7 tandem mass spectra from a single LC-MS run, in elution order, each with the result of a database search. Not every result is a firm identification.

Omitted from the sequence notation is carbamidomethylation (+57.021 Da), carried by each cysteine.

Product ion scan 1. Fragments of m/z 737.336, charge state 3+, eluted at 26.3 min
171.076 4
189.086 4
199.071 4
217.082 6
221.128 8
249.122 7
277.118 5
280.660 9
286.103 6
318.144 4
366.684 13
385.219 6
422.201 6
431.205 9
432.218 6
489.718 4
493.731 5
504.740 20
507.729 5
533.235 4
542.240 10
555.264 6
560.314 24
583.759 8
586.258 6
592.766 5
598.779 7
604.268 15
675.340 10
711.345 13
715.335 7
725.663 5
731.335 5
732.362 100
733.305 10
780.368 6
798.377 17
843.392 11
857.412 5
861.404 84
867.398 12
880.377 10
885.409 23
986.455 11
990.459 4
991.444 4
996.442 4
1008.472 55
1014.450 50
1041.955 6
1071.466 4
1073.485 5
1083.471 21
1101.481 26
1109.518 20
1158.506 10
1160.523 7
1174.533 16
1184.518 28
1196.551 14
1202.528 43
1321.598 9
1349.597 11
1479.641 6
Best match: IDRYYSSESTFEGDNE(me)RK, 0.85
Identified fragments: y4 560.314, y4²⁺ 280.660, y5 675.340, y6 732.362, y6²⁺ 366.684, y7 861.404, y7²⁺ 431.205, y8 1008.472, y8²⁺ 504.740, y9 1109.518, y9²⁺ 555.264, y10 1196.551, y10²⁺ 598.779, y16²⁺ 991.444, b3 385.219, b5 711.345, b6 798.377, b7 885.409, b8 1014.450, b8²⁺ 507.729, b9 1101.481, b10 1202.528, b11 1349.597, y6-NH3 715.335, y7-H2O 843.392, y7-H2O²⁺ 422.201, y8-H2O 990.459, b6-H2O 780.368, b7-H2O 867.398, b8-H2O 996.442, b9-H2O 1083.471, b9-H2O²⁺ 542.240, b10-H2O 1184.518, b10-H2O²⁺ 592.766, a7 857.412, a8 986.455, a9 1073.485, a10 1174.533, a11 1321.598, prec-H2O³⁺ 731.335, int(ST-H2O) 171.076, int(ST) 189.086, int(SE-H2O) 199.071, int(SE) 217.082, int(TF-CO) 221.128, int(TF) 249.122, int(FE) 277.118

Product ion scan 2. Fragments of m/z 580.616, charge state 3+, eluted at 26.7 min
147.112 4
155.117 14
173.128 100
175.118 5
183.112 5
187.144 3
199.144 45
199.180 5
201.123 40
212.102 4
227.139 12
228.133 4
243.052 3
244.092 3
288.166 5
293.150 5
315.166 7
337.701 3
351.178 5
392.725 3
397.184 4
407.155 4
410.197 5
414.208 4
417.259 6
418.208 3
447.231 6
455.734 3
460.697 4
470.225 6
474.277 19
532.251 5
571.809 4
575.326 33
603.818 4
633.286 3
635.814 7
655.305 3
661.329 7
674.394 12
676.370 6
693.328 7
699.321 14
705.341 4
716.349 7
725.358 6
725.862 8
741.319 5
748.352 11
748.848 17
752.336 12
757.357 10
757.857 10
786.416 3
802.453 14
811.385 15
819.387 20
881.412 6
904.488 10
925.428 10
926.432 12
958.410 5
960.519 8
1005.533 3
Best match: (+26)-TVQDYM(ox)GTQVTGGGRK, 0.85
Identified fragments: y1 147.112, y4 417.259, y5 474.277, y6 575.326, y6²⁺ 288.166, y7 674.394, y7²⁺ 337.701, y8 802.453, y10 960.519, y12²⁺ 635.814, y13²⁺ 693.328, y14²⁺ 757.357, b2 227.139, b4 470.225, b5 633.286, y8-H2O²⁺ 392.725, y12-CH4SO²⁺ 603.818, y13-CH4SO²⁺ 661.329, y14-CH4SO²⁺ 725.358, y14-H2O²⁺ 748.352, y14-NH3²⁺ 748.848, a2 199.144, int(VTGG) 315.166, int(QDY) 407.155, y14-CH4SO²⁺ iso1 725.862, y14²⁺ iso1 757.857

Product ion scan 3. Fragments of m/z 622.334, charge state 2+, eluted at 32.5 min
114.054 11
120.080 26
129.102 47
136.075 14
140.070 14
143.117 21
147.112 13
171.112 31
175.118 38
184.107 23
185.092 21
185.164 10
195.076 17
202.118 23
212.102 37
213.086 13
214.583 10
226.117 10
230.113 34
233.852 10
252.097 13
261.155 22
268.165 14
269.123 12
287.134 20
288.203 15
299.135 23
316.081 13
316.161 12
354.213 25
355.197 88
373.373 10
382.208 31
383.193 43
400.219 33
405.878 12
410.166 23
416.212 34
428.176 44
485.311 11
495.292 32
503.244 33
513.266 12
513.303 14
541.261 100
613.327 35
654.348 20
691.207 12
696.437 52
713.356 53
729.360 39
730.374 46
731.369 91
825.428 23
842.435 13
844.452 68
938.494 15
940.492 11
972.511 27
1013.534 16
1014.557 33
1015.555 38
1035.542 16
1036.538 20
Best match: QTGILP(ox)NSELR, 0.70
Identified fragments: y1 175.118, y2 288.203, y6 731.369, y7 844.452, y9 1014.557, b2 230.113, b3 287.134, b4 400.219, b5 513.303, y6-H2O 713.356, b2-H2O 212.102, b2-NH3 213.086, b3-H2O 269.123, b4-H2O 382.208, b4-NH3 383.193, b5-H2O 495.292, a2 202.118, a5 485.311, prec-H2O²⁺ 613.327, y9 iso1 1015.555

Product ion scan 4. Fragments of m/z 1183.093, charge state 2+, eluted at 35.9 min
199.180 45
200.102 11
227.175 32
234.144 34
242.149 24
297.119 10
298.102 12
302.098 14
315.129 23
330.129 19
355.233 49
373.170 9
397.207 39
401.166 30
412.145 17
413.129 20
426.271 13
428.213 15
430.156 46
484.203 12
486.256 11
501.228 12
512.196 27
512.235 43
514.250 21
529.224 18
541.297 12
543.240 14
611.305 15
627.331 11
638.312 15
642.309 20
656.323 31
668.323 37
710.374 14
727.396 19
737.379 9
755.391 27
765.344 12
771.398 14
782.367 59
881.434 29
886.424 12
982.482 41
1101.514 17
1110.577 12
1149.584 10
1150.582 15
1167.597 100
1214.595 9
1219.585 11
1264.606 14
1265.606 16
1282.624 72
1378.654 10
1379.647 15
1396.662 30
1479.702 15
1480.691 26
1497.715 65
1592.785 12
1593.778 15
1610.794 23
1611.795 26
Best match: LLQADDVITNN(deam)GKTVNGVDYSK, 0.99
Identified fragments: y2 234.144, y3 397.207, y4 512.235, y5 611.305, y6 668.323, y7 782.367, y8 881.434, y9 982.482, y10 1110.577, y11 1167.597, y12 1282.624, y13 1396.662, y14 1497.715, y15 1610.794, b2 227.175, b3 355.233, b4 426.271, b5 541.297, b6 656.323, b7 755.391, y7-NH3 765.344, y11-H2O 1149.584, y12-H2O 1264.606, y12-NH3 1265.606, y13-H2O 1378.654, y13-NH3 1379.647, y14-H2O 1479.702, y14-NH3 1480.691, y15-H2O 1592.785, y15-NH3 1593.778, b6-H2O 638.312, b7-H2O 737.379, a2 199.180, a7 727.396, int(QA) 200.102, int(LQ) 242.149, int(ADD) 302.098, int(QAD) 315.129, int(DDV) 330.129, int(ADDV) 401.166, int(LQAD) 428.213, int(QADD) 430.156, y15 iso1 1611.795

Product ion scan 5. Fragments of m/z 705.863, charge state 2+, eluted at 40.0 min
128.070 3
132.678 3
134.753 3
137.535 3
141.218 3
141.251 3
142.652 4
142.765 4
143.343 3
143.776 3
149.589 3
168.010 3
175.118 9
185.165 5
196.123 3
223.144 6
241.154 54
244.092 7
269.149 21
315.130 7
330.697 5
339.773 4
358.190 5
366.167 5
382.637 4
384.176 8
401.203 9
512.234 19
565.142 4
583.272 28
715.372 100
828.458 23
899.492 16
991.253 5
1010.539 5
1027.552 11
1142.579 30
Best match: (+26)-EIDQALPGASVER, 0.90
Identified fragments: y1 175.118, y7 715.372, y7²⁺ 358.190, y8 828.458, y9 899.492, y10 1027.552, y11 1142.579, b2 269.149, b3 384.176, b4 512.234, b5 583.272, b3-H2O 366.167, a1 128.070, a2 241.154, int(DQ) 244.092, int(DQA) 315.130

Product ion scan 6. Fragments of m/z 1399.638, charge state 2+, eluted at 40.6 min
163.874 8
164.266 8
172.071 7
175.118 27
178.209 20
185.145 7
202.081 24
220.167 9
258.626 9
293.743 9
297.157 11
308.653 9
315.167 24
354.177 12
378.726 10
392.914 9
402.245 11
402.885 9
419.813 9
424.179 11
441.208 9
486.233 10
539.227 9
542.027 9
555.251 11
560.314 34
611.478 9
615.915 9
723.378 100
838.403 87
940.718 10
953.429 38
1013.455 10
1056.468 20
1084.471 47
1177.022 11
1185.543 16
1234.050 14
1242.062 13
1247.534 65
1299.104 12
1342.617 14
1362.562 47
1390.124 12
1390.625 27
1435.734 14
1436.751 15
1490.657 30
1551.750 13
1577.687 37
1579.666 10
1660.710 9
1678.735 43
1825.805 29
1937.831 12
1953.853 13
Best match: NSLNGSLSAQFTSKDYMDDYSANLR isolated at M+1, 0.99
Identified fragments: y1 175.118, y3 402.245, y5 560.314, y6 723.378, y7 838.403, y8 953.429, y9 1084.471, y10 1247.534, y11 1362.562, y12 1490.657, y13 1577.687, y14 1678.735, y15 1825.805, y16 1953.853, y18²⁺ 1056.468, y22²⁺ 1242.062, b2 202.081, b3 315.167, b5 486.233, y14-H2O 1660.710, b3-H2O 297.157, b6-H2O 555.251, prec-H2O²⁺ 1390.124, prec-NH3²⁺ 1390.625, int(NG) 172.071

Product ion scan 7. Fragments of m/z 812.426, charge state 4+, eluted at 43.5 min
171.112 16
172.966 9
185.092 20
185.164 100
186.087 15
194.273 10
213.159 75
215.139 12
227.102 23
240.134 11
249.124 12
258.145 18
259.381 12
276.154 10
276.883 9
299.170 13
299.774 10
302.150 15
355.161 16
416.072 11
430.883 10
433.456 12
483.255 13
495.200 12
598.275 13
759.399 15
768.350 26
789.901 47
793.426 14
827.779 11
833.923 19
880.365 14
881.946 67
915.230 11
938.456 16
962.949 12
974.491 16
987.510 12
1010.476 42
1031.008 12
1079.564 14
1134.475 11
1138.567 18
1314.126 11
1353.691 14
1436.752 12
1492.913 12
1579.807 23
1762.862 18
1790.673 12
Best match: VLVDPEQKYLLGQPSPETLKELYQNSEK isolated at M+1, 0.90
Identified fragments: y2 276.154, y6 768.350, y8 1010.476, y9 1138.567, y13²⁺ 789.901, y15 1762.862, y15²⁺ 881.946, y17²⁺ 974.491, b2 213.159, y2-H2O 258.145, a2 185.164, int(LG) 171.112, int(PS) 185.092, int(GQ) 186.087, int(TL) 215.139, int(PE) 227.102, int(LGQ) 299.170, int(PEQ) 355.161, int(PEQK) 483.255, int(PEQKYL) 759.399

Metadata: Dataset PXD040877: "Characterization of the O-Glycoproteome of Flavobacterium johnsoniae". The specimen is from Flavobacterium johnsoniae UW101. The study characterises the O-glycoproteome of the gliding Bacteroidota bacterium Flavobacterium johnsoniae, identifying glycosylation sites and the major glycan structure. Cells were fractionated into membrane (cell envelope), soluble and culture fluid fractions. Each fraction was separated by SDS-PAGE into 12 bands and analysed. Conditions of this sample: strain: UW101; extract: SDS-PAGE gel bands, trypsin digest. Digested with trypsin. Spectra from Orbitrap Fusion Lumos.